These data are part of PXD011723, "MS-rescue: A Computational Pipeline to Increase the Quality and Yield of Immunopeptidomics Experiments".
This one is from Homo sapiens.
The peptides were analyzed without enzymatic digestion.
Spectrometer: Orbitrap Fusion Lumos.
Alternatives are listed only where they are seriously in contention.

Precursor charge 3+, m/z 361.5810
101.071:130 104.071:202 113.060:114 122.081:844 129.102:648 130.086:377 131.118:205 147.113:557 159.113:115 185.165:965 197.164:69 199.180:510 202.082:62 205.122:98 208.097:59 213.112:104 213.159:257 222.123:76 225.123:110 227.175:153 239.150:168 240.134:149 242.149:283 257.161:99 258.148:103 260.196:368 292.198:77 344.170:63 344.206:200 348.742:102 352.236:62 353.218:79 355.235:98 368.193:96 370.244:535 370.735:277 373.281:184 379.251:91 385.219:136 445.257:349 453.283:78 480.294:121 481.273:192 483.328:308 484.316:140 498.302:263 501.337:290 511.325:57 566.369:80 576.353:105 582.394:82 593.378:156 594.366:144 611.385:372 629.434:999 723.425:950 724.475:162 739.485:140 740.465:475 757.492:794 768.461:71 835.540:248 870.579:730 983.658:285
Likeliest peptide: VLLQKQILK
P(correct): 99%
PTMs: none | Calculated monoisotopic mass: 1081.7223 Da | Matched intensity: 61% | Bonds covered: 8 of 8 | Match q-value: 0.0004 | Protein match: Importin-8 (IPO8, O15397) | Residues whose order the peaks leave open: none
What each peak is: 629.43 = y5 | 185.17 = a2 | 757.49 = y6 | 870.58 = y7 | 129.10 = y1-H2O | 147.11 = y1 | 370.24 = internal LQK | 199.18 = internal LL-CO | 740.47 = y6-NH3 | 130.09 = y1-NH3 | 260.20 = y2 | 483.33 = y4-H2O | 501.34 = y4 | 983.66 = y8 | 242.15 = internal LQ | 370.74 = y6-NH3(2+) | 498.30 = internal LQKQ | 213.16 = b2 | 373.28 = y3 | 227.18 = internal LL | 484.32 = y4-NH3 | 385.22 = internal QKQ | 101.07 = Q immonium | 257.16 = internal QK | 355.24 = internal LLQ | 379.25 = y6(2+) | 582.39 = b5